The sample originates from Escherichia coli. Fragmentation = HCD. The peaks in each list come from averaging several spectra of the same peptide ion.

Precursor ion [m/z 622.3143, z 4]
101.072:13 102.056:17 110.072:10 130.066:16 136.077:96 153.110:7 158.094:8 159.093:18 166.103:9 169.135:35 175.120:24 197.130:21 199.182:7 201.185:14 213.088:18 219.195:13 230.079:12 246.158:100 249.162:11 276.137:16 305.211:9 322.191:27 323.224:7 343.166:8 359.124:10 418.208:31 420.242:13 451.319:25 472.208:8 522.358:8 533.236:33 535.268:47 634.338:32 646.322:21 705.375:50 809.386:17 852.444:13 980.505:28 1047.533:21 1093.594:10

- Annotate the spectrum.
  - 175.120: y1 +R
- 246.158: y2 +A
- 418.208: y4 +GN[+0.9840]
- 533.236: y5 +D
- 646.322: y6 +L
- 809.386: y7 +Y
- 420.242: b1 +[+304.2054]-D
- 535.268: b2 +D
- 634.338: b3 +V
- 705.375: b4 +A
- 852.444: b5 +F
- 980.505: b6 +Q
- 1093.594: b7 +I
- 158.094: y1-NH3
- 230.079: internal ND
- 276.137: internal FQ
- 343.166: internal IND
- 359.124: internal NDE
- 472.208: internal INDE
- 101.072: imm Q
- 102.056: imm E
- 136.077: imm Y
- 305.211: intact tag

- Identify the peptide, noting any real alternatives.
  [+304.2054]-DDVAFQIINDELYLDGN[+0.9840]AR
Estimated confidence: 0.99

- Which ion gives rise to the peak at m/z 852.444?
  It is b5 at m/z 852.444: the first 5 residues (DDVAF), charge 1+.